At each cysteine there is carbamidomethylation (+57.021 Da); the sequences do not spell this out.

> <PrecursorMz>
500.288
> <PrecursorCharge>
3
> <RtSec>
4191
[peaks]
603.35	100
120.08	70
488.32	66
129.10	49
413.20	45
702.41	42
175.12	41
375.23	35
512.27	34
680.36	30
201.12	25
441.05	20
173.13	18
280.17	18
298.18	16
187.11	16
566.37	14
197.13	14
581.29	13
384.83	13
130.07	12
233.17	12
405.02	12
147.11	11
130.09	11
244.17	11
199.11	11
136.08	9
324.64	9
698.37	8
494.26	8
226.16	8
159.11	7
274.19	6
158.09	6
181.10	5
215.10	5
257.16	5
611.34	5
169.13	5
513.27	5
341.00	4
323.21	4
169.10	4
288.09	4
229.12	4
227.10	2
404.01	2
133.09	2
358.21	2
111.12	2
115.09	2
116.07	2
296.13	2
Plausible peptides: {"VPTVDVSVVDLTVR": "very high, 99%"}
Modifications: none
Theoretical neutral mass: 1497.8403 Da
Matched intensity: 65%
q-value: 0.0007
Neutral mass: 1497.842 Da
Residues the ladder does not order: V1-P2, V4-D5
Peak labels: [(603.35, "y5"), (488.32, "y4"), (413.20, "int PTVD"), (702.41, "y6"), (175.12, "y1"), (375.23, "y3"), (512.27, "b5"), (680.36, "b7-H2O"), (201.12, "int TV"), (173.13, "int TV-CO"), (280.17, "b3-H2O"), (298.18, "b3"), (187.11, "int VS"), (197.13, "b2"), (199.11, "int PT"), (698.37, "b7"), (494.26, "b5-H2O"), (159.11, "int VS-CO"), (274.19, "y2"), (158.09, "y1-NH3"), (181.10, "int PT-H2O"), (215.10, "int VD"), (257.16, "y2-NH3"), (611.34, "b6"), (169.13, "a2"), (169.10, "int VS-H2O"), (229.12, "int DL"), (358.21, "y3-NH3")]

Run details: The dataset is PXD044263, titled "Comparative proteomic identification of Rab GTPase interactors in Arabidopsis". Sample source (organism): Arabidopsis thaliana. Liquid-grown seedling roots treated with NAA; DTSSP crosslinking, microsome solubilisation in CHAPS, anti-GFP magnetic bead co-IP; short SDS-PAGE, in-gel trypsin digestion; C18 nanoLC 60 min gradient, Q Exactive HF, top-12 HCD. Sample details: strain: Col-0; material: roots; treatment: naphthyl acetic acid; dose: 5 µM; time: 3 days after treatment (17 days growth); medium: 0.3x Murashige and Skoog, 1% sucrose, liquid; extract: anti-GFP co-immunoprecipitation of crosslinked microsomes. The digesting enzyme was trypsin.